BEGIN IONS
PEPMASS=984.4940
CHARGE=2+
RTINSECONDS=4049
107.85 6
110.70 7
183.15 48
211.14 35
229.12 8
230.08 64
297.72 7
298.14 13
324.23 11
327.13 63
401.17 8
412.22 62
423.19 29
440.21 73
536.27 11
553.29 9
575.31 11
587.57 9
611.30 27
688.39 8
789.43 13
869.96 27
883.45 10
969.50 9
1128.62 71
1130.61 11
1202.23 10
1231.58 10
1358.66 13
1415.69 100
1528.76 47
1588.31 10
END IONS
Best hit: DNPLLGDDPELTLEEAVK (0.99)
Elemental formula: C85H138N20O33
Monoisotopic mass: 1966.9735 Da
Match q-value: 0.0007
Species: Clostridioides difficile
Neutral mass: 1966.973 Da
Stretches of unproven order: D1-N2, P9-L11, E14-K18
Marked peaks:
575.31,y5
688.39,y6 +L
789.43,y7 +T
1128.62,y10 +PEL
1358.66,y12 +DD
1415.69,y13 +G
1528.76,y14 +L
869.96,y16^2 +PL
230.08,b2 +DN
327.13,b3 +P
440.21,b4 +L
553.29,b5 +L
423.19,b4-NH3
536.27,b5-NH3
412.22,a4
183.15,internal-PL-CO
211.14,internal-PL
324.23,internal-PLL
401.17,internal-LGDD
611.30,internal-PLLGDD

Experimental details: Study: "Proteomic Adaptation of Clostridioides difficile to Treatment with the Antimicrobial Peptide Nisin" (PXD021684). The sample analysed here came from Clostridioides difficile 630. Recorded for this sample: strain: 630Δerm; genotype: wild type; material: cells; medium: brain heart infusion; treatment: none (control, before nisin); time: 0 min; extract: membrane fraction; method: Q Exactive, top10 DDA. The protease used was trypsin. The technique used to fragment the peptides was HCD.